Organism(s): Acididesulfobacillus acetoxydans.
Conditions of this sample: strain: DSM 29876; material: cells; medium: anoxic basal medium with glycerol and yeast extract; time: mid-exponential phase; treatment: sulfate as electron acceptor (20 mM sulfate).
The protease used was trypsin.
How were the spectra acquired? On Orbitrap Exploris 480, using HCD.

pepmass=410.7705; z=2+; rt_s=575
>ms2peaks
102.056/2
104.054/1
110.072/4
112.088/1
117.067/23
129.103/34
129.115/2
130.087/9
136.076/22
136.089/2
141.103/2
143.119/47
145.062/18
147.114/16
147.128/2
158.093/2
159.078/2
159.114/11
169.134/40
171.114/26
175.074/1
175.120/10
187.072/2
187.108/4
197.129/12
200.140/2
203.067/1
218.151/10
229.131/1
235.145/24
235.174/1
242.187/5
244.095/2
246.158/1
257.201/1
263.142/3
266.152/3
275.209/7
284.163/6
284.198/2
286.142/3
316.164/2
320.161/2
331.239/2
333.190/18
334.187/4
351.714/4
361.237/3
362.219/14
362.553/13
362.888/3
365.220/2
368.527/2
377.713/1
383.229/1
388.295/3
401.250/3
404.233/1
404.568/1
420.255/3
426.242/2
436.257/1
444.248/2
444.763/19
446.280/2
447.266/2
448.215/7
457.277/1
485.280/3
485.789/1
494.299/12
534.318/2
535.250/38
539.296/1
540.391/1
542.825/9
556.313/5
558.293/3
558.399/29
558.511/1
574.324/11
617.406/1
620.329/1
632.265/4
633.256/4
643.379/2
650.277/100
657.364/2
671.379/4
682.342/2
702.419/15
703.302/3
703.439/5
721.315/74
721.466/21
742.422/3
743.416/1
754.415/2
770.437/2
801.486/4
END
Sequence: VYGIIKK
Estimated confidence: 95%
Modifications: none; Formula: C40H69N9O9; Calculated mass: 819.5218 Da; Precursor error: +5.6 ppm; Explained intensity: 20%; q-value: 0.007; From protein: DNA topoisomerase (ATP-hydrolyzing) (DEACI_2840, A0A8S0X065); Residues: 463-469; Species: Acididesulfobacillus acetoxydans; Neutral mass: 819.526 Da; Order not fixed by the main ion series: none
Peak identities: 129.103: y1-H2O; 130.087: y1-NH3; 136.076: immonium Y; 147.114: y1; 235.145: a2; 257.201: y2-H2O; 263.142: b2; 275.209: y2; 320.161: b3; 361.237: y6(2+); 388.295: y3; 558.399: y5; 721.466: y6
Probable second peptide in the scan: GSPVSVKENIAK (3+, m/z 410.24): 145.062: b2; 218.151: y2; 331.239: y3; 574.324: y5; 702.419: y6; 801.486: y7